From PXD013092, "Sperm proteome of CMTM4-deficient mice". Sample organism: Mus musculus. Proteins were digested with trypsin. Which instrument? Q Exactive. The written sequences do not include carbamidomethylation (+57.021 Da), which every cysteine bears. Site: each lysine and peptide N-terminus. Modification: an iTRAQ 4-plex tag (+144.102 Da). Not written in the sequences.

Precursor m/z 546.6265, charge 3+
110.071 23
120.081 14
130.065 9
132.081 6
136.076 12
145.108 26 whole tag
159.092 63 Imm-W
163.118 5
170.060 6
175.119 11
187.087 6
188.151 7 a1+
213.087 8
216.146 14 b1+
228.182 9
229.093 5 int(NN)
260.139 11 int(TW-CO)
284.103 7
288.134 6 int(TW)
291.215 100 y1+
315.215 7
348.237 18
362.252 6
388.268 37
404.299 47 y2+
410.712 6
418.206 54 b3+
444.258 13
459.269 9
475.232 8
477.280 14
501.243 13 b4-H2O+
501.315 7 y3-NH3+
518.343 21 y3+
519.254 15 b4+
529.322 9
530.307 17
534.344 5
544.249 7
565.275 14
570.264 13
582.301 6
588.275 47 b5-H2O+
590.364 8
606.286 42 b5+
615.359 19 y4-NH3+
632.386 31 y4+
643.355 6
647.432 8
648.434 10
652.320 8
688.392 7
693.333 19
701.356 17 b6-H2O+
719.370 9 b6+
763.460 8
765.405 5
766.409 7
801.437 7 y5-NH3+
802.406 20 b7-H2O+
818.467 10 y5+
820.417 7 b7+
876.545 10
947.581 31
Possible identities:
1. ASDTSITWNNLK (99%)
Chemical formula: C66[13C]6H116N18[15N]2O23; Calculated monoisotopic mass: 1636.8664 Da; Matched intensity: 58%; Bond coverage: 10 of 11; Precursor neutral mass: 1636.858 Da; Order not fixed by the main ion series: S2-D3